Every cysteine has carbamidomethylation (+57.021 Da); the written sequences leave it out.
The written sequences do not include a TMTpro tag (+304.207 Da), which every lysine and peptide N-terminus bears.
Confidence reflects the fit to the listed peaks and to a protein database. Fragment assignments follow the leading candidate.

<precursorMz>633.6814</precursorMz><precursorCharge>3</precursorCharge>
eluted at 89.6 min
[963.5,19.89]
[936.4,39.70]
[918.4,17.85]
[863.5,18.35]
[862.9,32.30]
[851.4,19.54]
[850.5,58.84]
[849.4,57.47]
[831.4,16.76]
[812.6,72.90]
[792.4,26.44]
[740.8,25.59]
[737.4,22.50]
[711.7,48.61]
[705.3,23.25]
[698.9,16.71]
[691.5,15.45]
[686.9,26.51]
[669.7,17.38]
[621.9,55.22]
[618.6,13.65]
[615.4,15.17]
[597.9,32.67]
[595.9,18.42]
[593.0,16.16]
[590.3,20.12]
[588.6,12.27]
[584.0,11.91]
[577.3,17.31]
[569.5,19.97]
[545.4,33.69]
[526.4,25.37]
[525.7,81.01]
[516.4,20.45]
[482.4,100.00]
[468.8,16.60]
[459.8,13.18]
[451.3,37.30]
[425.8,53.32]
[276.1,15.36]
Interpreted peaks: y2 (276.1), y9-H2O++ (459.8), y9++ (468.8), y10++ (525.7), b7-H2O++ (545.4), y5 (590.3), b8++ (597.9), b10++ (698.9), y6 (705.3), b3 (737.4), y7 (792.4), b12++ (812.6), y8-H2O (831.4), y8 (849.4), b4 (850.5), b4 isotope (851.4), b13++ (862.9), y9-H2O (918.4), y9 (936.4), b5 (963.5)
Plausible peptides:
1. VFWLLSGSDSQVTR: 0.99
Modifications: only the fixed ones
Elemental formula: C80[13C]7H136N20[15N]2O25
Calculated monoisotopic mass: 1898.0223 Da
Share of listed intensity explained: 53%
Bonds covered: 10 of 13
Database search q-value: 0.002
Source protein: Threonine synthase-like 2 (THNSL2, Q86YJ6)
Protein positions: 325-338
Organism: Homo sapiens
Order taken from the database: V1-W3, Q11-V12

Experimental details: Sample from Homo sapiens. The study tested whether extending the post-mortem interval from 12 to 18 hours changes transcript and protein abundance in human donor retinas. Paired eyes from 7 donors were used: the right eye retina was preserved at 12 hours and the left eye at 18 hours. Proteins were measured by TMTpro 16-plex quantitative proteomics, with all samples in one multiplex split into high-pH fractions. Sample details: material: retina (macular punch inferior to fovea); mixed in multiplex: post-mortem interval 12 h and 18 h, 7 donors; fraction: high pH fraction 35% acetonitrile. Proteins were digested with trypsin. Mass spectrometer: Orbitrap Eclipse. Fragmentation method: CID. Low-resolution MS/MS; allow 0.5 m/z on fragment masses.